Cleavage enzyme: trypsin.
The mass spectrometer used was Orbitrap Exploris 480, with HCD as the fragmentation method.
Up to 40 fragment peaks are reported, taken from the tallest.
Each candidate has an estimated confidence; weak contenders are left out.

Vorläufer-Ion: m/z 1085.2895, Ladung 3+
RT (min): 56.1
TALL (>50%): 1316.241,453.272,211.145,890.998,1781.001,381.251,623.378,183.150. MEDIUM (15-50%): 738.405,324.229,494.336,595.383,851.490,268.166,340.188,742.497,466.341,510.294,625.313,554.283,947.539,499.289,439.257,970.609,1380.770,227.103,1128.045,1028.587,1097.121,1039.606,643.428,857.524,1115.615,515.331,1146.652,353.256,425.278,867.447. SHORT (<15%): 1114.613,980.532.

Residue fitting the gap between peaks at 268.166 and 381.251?
The observed gap, 113.085, agrees with the residue mass of leucine or isoleucine (L/I), 113.084.

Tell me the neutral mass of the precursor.
With 1.00728 as the proton mass, (m/z − 1.00728) × 3 = 3252.847 Da.

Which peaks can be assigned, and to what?
515.33  y4
643.43  y5
742.50  y6
857.52  y7
970.61  y8
1781.00  y15
891.00  y15²⁺
947.54  y16²⁺
1039.61  y18²⁺
1097.12  y19²⁺
1146.65  y20²⁺
1316.24  y23²⁺
1380.77  y24²⁺
1028.59  y27³⁺
268.17  b3
381.25  b4
494.34  b5
623.38  b6
353.26  a4
466.34  a5
595.38  a6
183.15  internal-LP-CO
211.15  internal-LP
227.10  internal-EP
324.23  internal-LPL
340.19  internal-LEP
439.26  internal-PEIV
453.27  internal-PLLE
554.28  internal-PEIVD

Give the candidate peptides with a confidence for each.
GLPLLEPEIVDALLPDLEEQVLDVKLVQR
Probability correct: 0.99
Other possibilities: none